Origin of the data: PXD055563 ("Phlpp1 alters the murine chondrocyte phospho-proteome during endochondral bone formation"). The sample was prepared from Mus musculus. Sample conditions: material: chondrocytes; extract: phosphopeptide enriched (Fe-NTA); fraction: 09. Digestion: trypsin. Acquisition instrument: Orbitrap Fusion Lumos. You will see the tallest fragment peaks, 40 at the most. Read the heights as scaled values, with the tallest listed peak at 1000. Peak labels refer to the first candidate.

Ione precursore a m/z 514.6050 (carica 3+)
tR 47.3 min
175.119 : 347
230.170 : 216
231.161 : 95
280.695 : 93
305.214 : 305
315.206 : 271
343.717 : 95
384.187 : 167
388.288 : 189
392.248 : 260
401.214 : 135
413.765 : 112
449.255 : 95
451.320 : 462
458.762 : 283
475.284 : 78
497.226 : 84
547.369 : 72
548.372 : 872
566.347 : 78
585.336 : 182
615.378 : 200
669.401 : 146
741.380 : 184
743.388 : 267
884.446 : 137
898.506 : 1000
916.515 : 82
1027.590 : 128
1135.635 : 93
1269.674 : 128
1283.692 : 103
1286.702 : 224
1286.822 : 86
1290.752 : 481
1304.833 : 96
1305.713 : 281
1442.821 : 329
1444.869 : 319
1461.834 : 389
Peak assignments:
175.119 → y1 +R
401.214 → y3 +PE
585.336 → y5 +AL
280.695 → b2 2+ +[TMTpro]-VR
384.187 → y3-NH3
884.446 → y8-H3PO4
315.206 → b3-H3PO4 2+
305.214 → whole tag
Putative IDs:
1. [TMTpro]-VRS[Phospho]TEALPER (very likely)
Formula: C56[13C]7H110N17[15N]2O23P
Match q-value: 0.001
Taxon: Mus musculus
Measured neutral mass: 1540.793 Da
Order not shown by the fragments: V1-R2, S3-E5, A6-L7, P8-E9